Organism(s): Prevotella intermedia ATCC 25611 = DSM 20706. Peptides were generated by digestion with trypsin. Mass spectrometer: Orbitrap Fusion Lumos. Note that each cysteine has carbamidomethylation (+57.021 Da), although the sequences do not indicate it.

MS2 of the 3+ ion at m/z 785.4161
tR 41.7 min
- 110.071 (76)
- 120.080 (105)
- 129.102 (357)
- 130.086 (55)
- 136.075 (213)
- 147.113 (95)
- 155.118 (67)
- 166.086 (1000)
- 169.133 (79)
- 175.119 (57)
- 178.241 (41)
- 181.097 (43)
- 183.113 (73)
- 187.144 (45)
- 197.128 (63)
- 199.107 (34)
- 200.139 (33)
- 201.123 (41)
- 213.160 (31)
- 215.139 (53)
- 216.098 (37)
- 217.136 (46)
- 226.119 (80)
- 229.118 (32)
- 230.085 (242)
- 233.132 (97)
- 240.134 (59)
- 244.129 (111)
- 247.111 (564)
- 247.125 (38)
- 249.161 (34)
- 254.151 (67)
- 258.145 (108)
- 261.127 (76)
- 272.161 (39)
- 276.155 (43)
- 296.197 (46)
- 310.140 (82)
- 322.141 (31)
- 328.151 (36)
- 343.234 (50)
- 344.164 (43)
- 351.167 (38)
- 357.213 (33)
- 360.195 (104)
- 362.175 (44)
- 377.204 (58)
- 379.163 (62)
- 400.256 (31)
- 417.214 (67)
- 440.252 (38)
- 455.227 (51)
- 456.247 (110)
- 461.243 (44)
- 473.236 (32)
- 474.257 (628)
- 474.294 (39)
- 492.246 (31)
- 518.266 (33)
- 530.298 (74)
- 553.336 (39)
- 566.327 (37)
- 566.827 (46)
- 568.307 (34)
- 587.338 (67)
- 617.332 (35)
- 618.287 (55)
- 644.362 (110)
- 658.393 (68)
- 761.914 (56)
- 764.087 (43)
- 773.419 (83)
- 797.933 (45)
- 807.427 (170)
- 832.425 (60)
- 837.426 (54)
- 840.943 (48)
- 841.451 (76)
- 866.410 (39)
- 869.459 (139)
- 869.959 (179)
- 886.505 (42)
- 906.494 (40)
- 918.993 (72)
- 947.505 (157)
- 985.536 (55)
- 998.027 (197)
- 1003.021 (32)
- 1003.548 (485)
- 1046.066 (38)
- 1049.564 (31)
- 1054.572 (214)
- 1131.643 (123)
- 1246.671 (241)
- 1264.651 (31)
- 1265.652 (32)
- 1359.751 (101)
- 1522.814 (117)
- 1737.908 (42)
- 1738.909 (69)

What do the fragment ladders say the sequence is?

Converting the precursor at m/z 785.4161 (3+) to neutral mass gives 2353.226 Da.

y series from the C-terminal end, starting value H2O + H+ (19.018):
y1 147.113: +128.095 = K
y2 276.155: +129.042 = E
y3 377.204: +101.049 = T
y4 474.257: +97.053 = P
y5 587.338: +113.081 = L/I
y6 644.362: +57.024 = G
y7 807.427: +163.065 = Y
y8 906.494: +99.067 = V
y9 1003.548: +97.054 = P
y10 1131.643: +128.095 = K
y11 1246.671: +115.028 = D
y12 1359.751: +113.080 = L/I
y13 1522.814: +163.063 = Y
y 1737.908: +215.094 = a gap that may be N + T, or Q + S (this step gives no order)
From the final y ion to the full peptide (MH+): 616.33 = a stretch of undetermined residues

b-ion ladder, read starting at the N-terminus, from a single proton (1.007):
b2 247.111: +246.104 = a gap that may be M(+15.99) + V (this step gives no order)
b3 360.195: +113.084 = L/I
b4 461.243: +101.048 = T
b5 518.266: +57.023 = G
b6 617.332: +99.066 = V
b 832.425: +215.093 = a gap that may be N + T, or Q + S (this step gives no order)

Reading, N- to C-terminus: (246.104 Da)LTGV(215.093 Da)YLDKPVYGLPTEK (unresolved stretches are given as masses). L is written for L/I.

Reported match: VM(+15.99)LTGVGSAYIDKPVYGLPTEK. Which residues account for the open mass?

- VM(+15.99): calculated 246.104, observed 246.104
- GSA: calculated 215.091, observed 215.093
Total: 2353.224 Da calculated, 2353.226 Da from the precursor.

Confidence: 0.99
Fragment assignments: [(147.11, "y(1)"), (276.16, "y(2)"), (377.20, "y(3)"), (474.26, "y(4)"), (587.34, "y(5)"), (644.36, "y(6)"), (807.43, "y(7)"), (906.49, "y(8)"), (1003.55, "y(9)"), (1131.64, "y(10)"), (566.33, "y(10)++"), (1246.67, "y(11)"), (1359.75, "y(12)"), (1522.81, "y(13)"), (761.91, "y(13)++"), (840.94, "y(15)++"), (1737.91, "y(16)"), (869.46, "y(16)++"), (918.99, "y(17)++"), (947.51, "y(18)++"), (998.03, "y(19)++"), (1054.57, "y(20)++"), (247.11, "b(2)"), (360.20, "b(3)"), (461.24, "b(4)"), (518.27, "b(5)"), (617.33, "b(6)"), (832.43, "b(9)"), (129.10, "y(1)-H2O"), (130.09, "y(1)-NH3"), (258.15, "y(2)-H2O"), (456.25, "y(4)-H2O"), (229.12, "y(4)-NH3++"), (985.54, "y(9)-H2O"), (1046.07, "y(20)-NH3++"), (183.11, "b(2)-CH4SO"), (296.20, "b(3)-CH4SO"), (553.34, "b(6)-CH4SO"), (764.09, "prec-CH4SO+++"), (169.13, "internal-PV-CO"), (181.10, "internal-PT-H2O"), (187.14, "internal-LT-CO"), (197.13, "internal-PV"), (199.11, "internal-PT"), (215.14, "internal-LT"), (216.10, "internal-GSA"), (233.13, "internal-M(+15.99)L-CO"), (244.13, "internal-DK"), (254.15, "internal-LTG-H2O"), (261.13, "internal-M(+15.99)L"), (272.16, "internal-LTG"), (310.14, "internal-PTE-H2O"), (322.14, "internal-SAY"), (328.15, "internal-PTE"), (344.16, "internal-M(+15.99)LT-H2O"), (357.21, "internal-IDK"), (362.18, "internal-M(+15.99)LT"), (379.16, "internal-GSAY"), (417.21, "internal-PVYG"), (440.25, "internal-DKPV"), (530.30, "internal-PVYGL"), (136.08, "immonium Y"), (566.83, "y(10)++ 13C"), (841.45, "y(15)++ 13C"), (869.96, "y(16)++ 13C"), (1738.91, "y(16) 13C")]